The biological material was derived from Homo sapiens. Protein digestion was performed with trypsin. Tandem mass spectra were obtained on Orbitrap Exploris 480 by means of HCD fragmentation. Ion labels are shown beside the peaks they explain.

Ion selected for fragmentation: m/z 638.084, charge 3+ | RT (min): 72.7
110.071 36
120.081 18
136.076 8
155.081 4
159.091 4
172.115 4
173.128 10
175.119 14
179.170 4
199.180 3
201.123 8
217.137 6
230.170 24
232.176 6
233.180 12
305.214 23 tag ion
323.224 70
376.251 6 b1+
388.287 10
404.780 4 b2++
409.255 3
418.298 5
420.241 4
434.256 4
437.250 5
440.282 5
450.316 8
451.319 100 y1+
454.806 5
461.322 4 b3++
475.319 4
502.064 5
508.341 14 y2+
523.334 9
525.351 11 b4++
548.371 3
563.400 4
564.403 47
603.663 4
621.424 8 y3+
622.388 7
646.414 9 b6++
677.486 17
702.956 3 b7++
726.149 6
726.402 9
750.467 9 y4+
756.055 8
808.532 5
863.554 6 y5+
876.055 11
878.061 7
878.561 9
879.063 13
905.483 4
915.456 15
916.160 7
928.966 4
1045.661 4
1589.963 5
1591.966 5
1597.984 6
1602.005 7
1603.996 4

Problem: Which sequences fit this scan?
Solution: [TMTpro]-AK[TMTpro]LQIELGK[TMTpro] (0.99)

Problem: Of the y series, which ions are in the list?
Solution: y1, y2, y3, y4 and y5.

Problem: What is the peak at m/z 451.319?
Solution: At m/z 451.319: y1+, corresponding to the last residue (K), charge 1+.

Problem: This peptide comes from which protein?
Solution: Lamin-B1 (LMNB1, P20700), residues 101 to 109.

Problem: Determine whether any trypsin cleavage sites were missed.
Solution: Yes: after K2 (1 in all).